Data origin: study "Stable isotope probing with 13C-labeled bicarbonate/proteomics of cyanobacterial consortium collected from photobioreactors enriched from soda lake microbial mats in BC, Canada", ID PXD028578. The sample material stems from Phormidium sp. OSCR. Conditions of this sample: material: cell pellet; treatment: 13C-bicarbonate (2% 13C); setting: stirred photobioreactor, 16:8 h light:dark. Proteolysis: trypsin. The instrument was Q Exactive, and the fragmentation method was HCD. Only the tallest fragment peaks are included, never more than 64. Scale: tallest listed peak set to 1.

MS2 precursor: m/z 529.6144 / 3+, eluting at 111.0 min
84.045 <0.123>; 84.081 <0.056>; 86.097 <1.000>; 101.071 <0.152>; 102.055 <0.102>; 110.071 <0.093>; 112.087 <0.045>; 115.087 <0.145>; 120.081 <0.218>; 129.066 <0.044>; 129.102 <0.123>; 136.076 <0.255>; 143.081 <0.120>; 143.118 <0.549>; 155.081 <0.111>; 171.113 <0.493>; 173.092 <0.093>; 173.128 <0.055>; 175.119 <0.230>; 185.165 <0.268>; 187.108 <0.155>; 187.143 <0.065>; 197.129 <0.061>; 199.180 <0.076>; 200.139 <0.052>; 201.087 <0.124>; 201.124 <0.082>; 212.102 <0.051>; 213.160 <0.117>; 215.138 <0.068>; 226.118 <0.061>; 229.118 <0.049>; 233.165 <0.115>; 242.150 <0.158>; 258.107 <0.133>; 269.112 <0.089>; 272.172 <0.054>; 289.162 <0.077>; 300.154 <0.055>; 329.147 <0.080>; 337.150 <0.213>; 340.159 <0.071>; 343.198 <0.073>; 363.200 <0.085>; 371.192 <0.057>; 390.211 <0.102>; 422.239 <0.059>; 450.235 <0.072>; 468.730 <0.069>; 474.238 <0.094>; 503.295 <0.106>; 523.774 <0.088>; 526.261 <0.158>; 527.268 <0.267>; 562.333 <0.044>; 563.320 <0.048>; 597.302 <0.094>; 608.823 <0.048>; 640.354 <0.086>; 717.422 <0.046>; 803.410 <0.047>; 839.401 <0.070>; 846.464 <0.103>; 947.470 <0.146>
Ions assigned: y1+ (175.12); y3+ (289.16); y4+ (390.21); y5+ (527.27); y7+ (803.41); y9++ (474.24); y10++ (523.77); y12++ (608.82); b2+ (171.11); b3+ (242.15); b4+ (371.19); b10+ (947.47); a2+ (143.12); a4+ (343.20); AA-CO internal (115.09); AA internal (143.08); AE-CO internal (173.09); LV-CO internal (185.17); AE internal (201.09); LV internal (213.16); AEG internal (258.11); EGL internal (300.15); AAEG internal (329.15); imm(E-H2O) (84.05); imm(L/I) (86.10); imm(E) (102.06); imm(H) (110.07); imm(R-NH3) (112.09); imm(Y) (136.08)
Matches:
#1 VAAEGLVGSYIHTGGR: 99%
Chemical formula: C69H111N21O22
Theoretical neutral mass: 1585.8213 Da
Backbone bonds with an ion: 11 of 15
Measured neutral mass: 1585.821 Da
Order not shown by the fragments: V1-A2, G5-L6, G8-S9